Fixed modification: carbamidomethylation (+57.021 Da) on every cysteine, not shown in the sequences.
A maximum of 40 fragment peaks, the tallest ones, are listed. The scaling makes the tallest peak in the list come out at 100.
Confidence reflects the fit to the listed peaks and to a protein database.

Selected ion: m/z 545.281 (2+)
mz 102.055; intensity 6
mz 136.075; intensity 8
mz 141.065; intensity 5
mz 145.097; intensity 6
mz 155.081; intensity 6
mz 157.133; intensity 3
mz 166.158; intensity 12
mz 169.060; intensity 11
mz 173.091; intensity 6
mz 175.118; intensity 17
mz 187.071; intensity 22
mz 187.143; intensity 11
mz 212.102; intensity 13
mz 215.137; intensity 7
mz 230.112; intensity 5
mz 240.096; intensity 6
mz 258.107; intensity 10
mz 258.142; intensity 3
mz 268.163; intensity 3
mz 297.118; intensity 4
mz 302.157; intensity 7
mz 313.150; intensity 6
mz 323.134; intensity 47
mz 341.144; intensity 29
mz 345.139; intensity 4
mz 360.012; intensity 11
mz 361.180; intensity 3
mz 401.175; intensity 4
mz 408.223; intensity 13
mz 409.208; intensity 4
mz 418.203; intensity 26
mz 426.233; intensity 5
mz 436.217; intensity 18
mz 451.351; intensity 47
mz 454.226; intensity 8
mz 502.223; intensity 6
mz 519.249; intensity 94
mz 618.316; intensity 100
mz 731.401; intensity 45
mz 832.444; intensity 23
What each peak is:
y1 +R 175.118
y3 +GE 361.180
y4 +G 418.203
y5 +T 519.249
y6 +V 618.316
y7 +I 731.401
y8 +T 832.444
b2 +EG 187.071
b3 +A 258.107
y4-17 401.175
y5-17 502.223
b2-18 169.060
b3-18 240.096
b4-18 341.144
b5-18 454.226
a1 102.055
a3 230.112
AT-28 internal 145.097
AT-18 internal 155.081
AT internal 173.091
TI-28 internal 187.143
TI internal 215.137
VTG internal 258.142
TGGE internal 345.139
Proposed peptide: EGATIVTGGER
Conf.: 0.50
Other possibilities: EGATVITGGER, 0.25
The order of two neighbouring residues is in doubt.
Neutral mass: 1088.547 Da

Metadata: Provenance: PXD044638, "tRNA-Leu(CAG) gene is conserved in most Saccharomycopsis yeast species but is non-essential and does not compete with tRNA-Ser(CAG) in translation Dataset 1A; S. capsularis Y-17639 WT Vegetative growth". Species of origin: Saccharomycopsis capsularis. The study tests whether the conserved tRNA-Leu(CAG) gene in Saccharomycopsis yeasts leads to leucine translation of CUG codons, which are normally read as serine. This dataset holds proteomics of wild-type S. capsularis grown vegetatively on YPD agar, measured as whole cell lysates or pseudo-fractions. Sample details: strain: NRRL Y-17639; genotype: wild type; material: cells; medium: YPD agar; time: vegetative growth, 3 days. Protein digestion was performed with trypsin. The mass spectrometer was Q Exactive. Multiply charged fragments may be listed at their singly charged m/z, since the data were charge-deconvoluted.